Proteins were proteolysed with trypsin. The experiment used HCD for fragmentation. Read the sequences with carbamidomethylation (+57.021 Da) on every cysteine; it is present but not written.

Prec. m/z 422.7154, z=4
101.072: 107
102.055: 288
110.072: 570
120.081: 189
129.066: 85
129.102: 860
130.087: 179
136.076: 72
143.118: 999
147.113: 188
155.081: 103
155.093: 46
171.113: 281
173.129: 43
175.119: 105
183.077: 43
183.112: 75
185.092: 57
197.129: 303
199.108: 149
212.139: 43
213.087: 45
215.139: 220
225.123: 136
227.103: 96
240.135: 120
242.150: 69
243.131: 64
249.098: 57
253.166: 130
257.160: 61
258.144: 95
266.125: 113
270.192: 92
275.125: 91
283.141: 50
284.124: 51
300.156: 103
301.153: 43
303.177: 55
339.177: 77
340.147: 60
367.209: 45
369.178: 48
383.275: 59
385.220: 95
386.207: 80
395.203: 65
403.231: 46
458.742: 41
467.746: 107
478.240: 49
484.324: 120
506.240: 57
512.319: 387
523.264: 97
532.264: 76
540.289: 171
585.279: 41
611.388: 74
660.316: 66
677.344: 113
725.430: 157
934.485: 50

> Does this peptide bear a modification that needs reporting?
The answer is no.

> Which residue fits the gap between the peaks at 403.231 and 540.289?
A gap of 137.058 fits histidine (H), residue mass 137.059.

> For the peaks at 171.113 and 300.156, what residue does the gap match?
The spacing of 129.043 matches glutamate (E), whose residue mass is 129.043.

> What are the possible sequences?
1. GLELDPEGSLHHQQK - confident

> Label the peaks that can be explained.
Imm-Q 101.072, Imm-E 102.055, Imm-H 110.072, y1-H2O 129.102, y1-NH3 130.087, a2 143.118, y1 147.113, b2 171.113, y2-H2O 257.160, y2-NH3 258.144, int. PEG 284.124, b3 300.156, y5++ 339.177, y3-H2O 385.220, y3-NH3 386.207, int. GSLH 395.203, y3 403.231, y8-H2O++ 458.742, y8++ 467.746, y4-NH3 523.264, y9++ 532.264, y4 540.289, y5-NH3 660.316, y5 677.344, y8 934.485

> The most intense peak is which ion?
m/z 143.118 is labelled a2, which refers to the first 2 residues (GL), charge 1+, minus CO.

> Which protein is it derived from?
Integrin alpha-5 (ITGA5, P08648), residues 879 to 893.

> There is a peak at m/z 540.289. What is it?
The signal at m/z 540.289 is annotated y4: the last 4 residues (HQQK), charge 1+.